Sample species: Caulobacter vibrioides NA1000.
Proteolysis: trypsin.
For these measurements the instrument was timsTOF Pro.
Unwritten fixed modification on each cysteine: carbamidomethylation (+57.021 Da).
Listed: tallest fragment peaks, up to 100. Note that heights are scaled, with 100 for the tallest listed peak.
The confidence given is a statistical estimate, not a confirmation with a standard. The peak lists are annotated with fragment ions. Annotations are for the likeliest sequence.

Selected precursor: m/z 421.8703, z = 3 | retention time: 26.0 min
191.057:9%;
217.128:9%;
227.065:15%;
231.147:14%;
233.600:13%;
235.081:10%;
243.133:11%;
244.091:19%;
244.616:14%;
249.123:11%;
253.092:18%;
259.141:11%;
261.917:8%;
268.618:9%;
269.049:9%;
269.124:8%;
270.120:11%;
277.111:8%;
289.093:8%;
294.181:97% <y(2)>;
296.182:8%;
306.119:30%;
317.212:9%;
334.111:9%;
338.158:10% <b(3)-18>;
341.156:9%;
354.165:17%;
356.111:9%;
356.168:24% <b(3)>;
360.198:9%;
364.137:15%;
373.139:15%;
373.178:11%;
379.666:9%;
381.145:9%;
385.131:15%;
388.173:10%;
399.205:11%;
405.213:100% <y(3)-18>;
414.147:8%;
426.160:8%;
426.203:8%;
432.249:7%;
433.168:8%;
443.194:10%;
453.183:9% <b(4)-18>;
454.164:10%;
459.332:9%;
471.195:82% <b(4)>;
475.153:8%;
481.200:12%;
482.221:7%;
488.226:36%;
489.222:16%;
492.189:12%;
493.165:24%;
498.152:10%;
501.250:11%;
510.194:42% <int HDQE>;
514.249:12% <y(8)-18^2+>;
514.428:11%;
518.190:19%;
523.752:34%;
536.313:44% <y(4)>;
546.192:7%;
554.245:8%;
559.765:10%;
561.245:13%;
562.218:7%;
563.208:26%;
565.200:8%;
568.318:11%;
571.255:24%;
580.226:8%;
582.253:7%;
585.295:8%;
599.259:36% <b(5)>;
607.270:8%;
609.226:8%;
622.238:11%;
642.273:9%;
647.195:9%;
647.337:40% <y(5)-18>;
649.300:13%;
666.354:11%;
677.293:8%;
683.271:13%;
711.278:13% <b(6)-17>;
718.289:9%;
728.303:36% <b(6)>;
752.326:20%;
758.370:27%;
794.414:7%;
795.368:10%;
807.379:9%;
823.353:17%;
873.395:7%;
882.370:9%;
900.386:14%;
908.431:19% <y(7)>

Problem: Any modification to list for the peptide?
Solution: No, nothing to report.

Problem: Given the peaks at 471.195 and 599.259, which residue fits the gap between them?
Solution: A gap of 128.064 fits glutamine (Q), residue mass 128.059.

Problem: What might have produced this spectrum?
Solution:
1. FAHDQELEFK, 98%

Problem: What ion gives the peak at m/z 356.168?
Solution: m/z: 356.168 | Ion: b(3) | Description: the first 3 residues (FAH), charge 1+

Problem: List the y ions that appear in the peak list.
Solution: y2, y4 and y7.

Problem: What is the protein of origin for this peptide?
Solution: DUF1476 domain-containing protein (CCNA_02575, A0A0H3CAW0), residues 15 to 24.

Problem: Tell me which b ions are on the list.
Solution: b3, b4, b5 and b6.